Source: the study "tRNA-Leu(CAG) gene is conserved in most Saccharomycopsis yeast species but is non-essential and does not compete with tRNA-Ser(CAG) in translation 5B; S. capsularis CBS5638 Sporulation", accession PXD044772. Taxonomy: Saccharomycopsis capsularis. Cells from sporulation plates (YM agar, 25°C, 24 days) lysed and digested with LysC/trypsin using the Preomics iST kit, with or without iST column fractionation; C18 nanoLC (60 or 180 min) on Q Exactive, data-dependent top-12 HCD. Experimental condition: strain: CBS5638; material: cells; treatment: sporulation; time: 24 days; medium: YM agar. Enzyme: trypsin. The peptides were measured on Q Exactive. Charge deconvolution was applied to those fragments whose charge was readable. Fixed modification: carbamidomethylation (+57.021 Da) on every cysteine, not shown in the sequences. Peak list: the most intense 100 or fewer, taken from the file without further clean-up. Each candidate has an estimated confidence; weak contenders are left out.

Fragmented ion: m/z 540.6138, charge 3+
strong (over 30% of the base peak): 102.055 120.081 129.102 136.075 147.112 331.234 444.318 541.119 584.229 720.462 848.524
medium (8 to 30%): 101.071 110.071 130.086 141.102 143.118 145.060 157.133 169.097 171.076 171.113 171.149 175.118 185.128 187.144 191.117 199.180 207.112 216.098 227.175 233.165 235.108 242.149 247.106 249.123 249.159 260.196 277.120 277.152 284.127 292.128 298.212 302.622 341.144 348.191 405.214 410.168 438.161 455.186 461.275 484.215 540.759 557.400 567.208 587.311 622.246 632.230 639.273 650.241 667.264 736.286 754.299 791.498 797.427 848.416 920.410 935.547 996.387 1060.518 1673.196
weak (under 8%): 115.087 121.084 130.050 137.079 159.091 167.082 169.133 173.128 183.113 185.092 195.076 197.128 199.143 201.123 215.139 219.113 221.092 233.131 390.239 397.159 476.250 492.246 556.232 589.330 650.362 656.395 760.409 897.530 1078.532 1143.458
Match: PADGNETSAAYLVALK - secure
Mass error: -0.4 ppm
Matched intensity: 35%
Bonds covered: 9 of 15
Protein match: Transketolase (DASC09_018820, A0AAV5QIC9)
Residues: 496-511
Identified fragments: {"147.11": "y1", "260.20": "y2", "331.23": "y3", "848.52": "y8", "935.55": "y9", "169.10": "b2", "341.14": "b4", "455.19": "b5", "584.23": "b6", "129.10": "y1-H2O", "130.09": "y1-NH3", "438.16": "b5-NH3", "567.21": "b6-NH3", "667.26": "b7-H2O", "754.30": "b8-H2O", "141.10": "a2", "556.23": "a6", "348.19": "int AYL", "102.06": "immonium E", "136.08": "immonium Y", "137.08": "immonium Y isotope"}